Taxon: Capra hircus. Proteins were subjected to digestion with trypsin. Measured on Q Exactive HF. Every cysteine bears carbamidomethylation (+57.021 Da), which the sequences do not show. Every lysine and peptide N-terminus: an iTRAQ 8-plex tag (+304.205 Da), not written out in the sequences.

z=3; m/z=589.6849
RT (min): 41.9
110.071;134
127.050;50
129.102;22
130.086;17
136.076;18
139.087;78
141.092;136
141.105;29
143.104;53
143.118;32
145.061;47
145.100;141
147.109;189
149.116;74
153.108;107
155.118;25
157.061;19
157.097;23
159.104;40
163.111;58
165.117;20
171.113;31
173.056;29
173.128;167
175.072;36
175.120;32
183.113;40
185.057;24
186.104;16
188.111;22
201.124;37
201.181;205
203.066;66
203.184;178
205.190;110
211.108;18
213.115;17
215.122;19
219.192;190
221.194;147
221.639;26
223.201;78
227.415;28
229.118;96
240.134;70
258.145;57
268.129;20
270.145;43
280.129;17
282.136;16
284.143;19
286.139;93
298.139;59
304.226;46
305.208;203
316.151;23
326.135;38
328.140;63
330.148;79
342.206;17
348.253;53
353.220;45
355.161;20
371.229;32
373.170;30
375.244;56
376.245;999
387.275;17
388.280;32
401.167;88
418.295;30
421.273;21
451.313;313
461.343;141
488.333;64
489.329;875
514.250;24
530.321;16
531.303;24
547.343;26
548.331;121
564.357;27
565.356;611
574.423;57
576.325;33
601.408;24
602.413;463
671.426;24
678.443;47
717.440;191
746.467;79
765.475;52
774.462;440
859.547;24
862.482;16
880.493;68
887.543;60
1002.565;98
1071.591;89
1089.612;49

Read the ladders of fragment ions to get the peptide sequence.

The uncharged mass of the precursor at m/z 589.6849 (3+) is 1766.033 Da.

Start at 19.018 (water plus a proton) and follow the y series from the C-terminus:
y1 451.313: +432.295 = K(+304.21)
y2 565.356: +114.043 = N
y3 678.443: +113.087 = L/I
y4 765.475: +87.032 = S
y5 880.493: +115.018 = D
From: last y ion; to: whole peptide (MH+); difference: 886.55 = a gap of unknown composition

Take a proton (1.007) as the start and read the b series from the N-terminus:
b1 376.245: +375.238 = A with the terminal +304.21
b2 489.329: +113.084 = L/I
b3 602.413: +113.084 = L/I
b4 717.440: +115.027 = maybe D
b5 774.462: +57.022 = G
b6 887.543: +113.081 = L/I
b7 1002.565: +115.022 = D
b8 1089.612: +87.047 = S
Gap from the last b ion to MH+ - H2O: 659.42 = a gap of unknown composition

From these steps alone: ALL<gap 115.027>GLDSLNK. L is written for L/I.

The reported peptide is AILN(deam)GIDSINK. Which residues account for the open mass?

N(deam) accounts for the 115.027 gap (calc. 115.027).
Peptide mass: 1766.040 Da (calculated).

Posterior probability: 99%
Fragment ions: 451.31 = y1 +K; 565.36 = y2 +N; 678.44 = y3 +I; 765.48 = y4 +S; 880.49 = y5 +D; 376.25 = b1 +A; 489.33 = b2 +I; 602.41 = b3 +L; 717.44 = b4 +N(deam); 774.46 = b5 +G; 887.54 = b6 +I; 1002.57 = b7 +D; 1089.61 = b8 +S; 547.34 = y2-18; 548.33 = y2-17; 862.48 = y5-18; 1071.59 = b8-18; 348.25 = a1; 461.34 = a2; 574.42 = a3; 746.47 = a5; 859.55 = a6; 143.12 = int. GI-28; 145.06 = int. N(deam)G-28; 171.11 = int. GI; 173.06 = int. N(deam)G; 173.13 = int. SI-28; 175.07 = int. DS-28; 183.11 = int. SI-18; 201.12 = int. SI; 203.07 = int. DS; 229.12 = int. LN(deam); 286.14 = int. LN(deam)G; 298.14 = int. IDS-18; 316.15 = int. IDS; 373.17 = int. GIDS; 305.21 = tag ion